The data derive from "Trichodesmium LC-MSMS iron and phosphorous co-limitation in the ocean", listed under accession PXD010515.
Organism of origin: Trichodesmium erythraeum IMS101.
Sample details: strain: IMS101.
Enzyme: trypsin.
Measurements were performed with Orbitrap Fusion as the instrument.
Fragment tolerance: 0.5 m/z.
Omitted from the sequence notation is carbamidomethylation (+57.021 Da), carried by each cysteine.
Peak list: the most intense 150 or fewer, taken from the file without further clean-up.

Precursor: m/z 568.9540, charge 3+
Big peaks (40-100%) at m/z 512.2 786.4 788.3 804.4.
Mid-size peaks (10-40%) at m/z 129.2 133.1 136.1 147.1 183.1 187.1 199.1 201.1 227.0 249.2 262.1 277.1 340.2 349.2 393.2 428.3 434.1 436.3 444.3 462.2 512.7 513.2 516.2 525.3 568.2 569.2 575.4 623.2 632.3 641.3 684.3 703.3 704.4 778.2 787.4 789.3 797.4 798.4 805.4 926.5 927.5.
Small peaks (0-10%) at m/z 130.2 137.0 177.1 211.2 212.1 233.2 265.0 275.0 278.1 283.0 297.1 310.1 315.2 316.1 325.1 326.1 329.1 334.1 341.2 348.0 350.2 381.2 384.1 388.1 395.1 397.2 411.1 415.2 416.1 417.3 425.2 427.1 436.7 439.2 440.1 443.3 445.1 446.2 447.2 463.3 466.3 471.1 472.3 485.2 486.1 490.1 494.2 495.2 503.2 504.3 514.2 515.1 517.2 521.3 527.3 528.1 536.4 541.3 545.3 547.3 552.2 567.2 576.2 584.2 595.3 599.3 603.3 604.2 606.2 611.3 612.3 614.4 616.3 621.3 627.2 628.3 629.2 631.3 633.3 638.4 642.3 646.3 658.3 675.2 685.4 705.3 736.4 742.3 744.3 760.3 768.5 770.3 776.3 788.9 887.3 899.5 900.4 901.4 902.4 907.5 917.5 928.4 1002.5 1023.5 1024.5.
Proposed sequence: KGEFIGATIFEYSDK [99%]
Modifications: none; Calculated monoisotopic mass: 1703.8407 Da; Error: -0.3 ppm; Share of listed intensity explained: 37%; Backbone bonds with an ion: 13 of 14; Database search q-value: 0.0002; Protein: Uncharacterized protein (Tery_2469, Q111Z5); Residues: 177-191; Order taken from the database: G2-E3
Identified fragments: imm. Y = 136.1; y_1 = 147.1; y_2 = 262.1; b_3-H2O = 297.1; b_3 = 315.2; y_3 = 349.2; y_3 isotope = 350.2; b_4-H2O = 444.3; b_4 = 462.2; y_4-H2O = 494.2; y_4 = 512.2; b_5 = 575.4; b_5 isotope = 576.2; y_5-H2O = 623.2; b_6 = 632.3; b_6 isotope = 633.3; y_5 = 641.3; y_5 isotope = 642.3; b_7 = 703.3; b_7 isotope = 704.4; y_6-H2O = 770.3; b_8-H2O = 786.4; b_8-H2O isotope = 787.4; y_6 = 788.3; y_14++ = 788.9; b_8 = 804.4; b_8 isotope = 805.4; y_7 = 901.4; b_9 = 917.5; y_8 = 1002.5